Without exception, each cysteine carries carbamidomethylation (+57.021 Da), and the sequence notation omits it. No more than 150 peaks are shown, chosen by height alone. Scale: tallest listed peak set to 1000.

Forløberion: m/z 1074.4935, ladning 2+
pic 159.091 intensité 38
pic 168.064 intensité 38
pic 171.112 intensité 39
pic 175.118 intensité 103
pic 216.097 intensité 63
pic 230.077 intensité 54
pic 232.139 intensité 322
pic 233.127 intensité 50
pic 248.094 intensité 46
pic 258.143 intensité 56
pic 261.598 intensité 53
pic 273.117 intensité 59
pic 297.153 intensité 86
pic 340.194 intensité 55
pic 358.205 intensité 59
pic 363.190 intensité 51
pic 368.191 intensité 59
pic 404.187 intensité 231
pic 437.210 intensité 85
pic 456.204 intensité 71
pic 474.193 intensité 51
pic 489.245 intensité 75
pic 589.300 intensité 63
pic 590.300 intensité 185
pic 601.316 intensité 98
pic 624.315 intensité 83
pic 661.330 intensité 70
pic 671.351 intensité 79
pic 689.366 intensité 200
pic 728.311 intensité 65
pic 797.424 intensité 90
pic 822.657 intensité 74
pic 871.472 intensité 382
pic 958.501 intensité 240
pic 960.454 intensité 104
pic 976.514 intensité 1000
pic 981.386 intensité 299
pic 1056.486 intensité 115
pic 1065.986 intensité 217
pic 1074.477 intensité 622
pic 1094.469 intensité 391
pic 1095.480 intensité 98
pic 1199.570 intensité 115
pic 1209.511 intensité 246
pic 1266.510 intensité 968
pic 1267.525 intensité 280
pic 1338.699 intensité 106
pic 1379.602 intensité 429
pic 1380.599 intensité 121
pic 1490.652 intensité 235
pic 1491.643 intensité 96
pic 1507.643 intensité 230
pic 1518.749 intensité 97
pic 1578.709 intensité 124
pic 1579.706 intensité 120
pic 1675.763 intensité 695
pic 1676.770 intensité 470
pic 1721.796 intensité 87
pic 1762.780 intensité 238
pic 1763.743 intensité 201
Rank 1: QSGISPAQIGDICCGTVGDGR
Assignment confidence: near certain, 99%
Mods: only the fixed ones
Elemental formula: C85H142N28O33S2
Calculated monoisotopic mass: 2146.9736 Da
Precursor error: -0.5 ppm
Intensity explained: 56%
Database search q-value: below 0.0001
Neutral mass: 2146.972 Da
Ion assignments: 175.118 = y1, 232.139 = y2, 404.187 = y4, 661.330 = y7, 981.386 = y9, 1094.469 = y10, 1209.511 = y11, 1266.510 = y12, 1379.602 = y13, 1507.643 = y14, 1578.709 = y15, 1675.763 = y16, 1762.780 = y17, 216.097 = b2, 273.117 = b3, 1490.652 = y14-NH3, 368.191 = b4-H2O, 456.204 = b5-NH3, 1065.986 = prec-NH3(2+), 171.112 = internal GI, 230.077 = internal GDG, 258.143 = internal SGI, 297.153 = internal PAQ, 1095.480 = y10 13C, 1380.599 = y13 13C, 1491.643 = y14-NH3 13C, 1579.706 = y15 13C, 1676.770 = y16 13C

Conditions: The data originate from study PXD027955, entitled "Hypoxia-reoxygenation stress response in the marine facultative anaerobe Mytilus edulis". Organism of origin: Mytilus edulis. The sample: material: digestive gland mitochondria; extract: phosphoprotein enrichment; treatment: hypoxia-reoxygenation (10 min anoxia, 15 min reoxygenation). The protease here was trypsin. The instrument in this experiment was Q Exactive.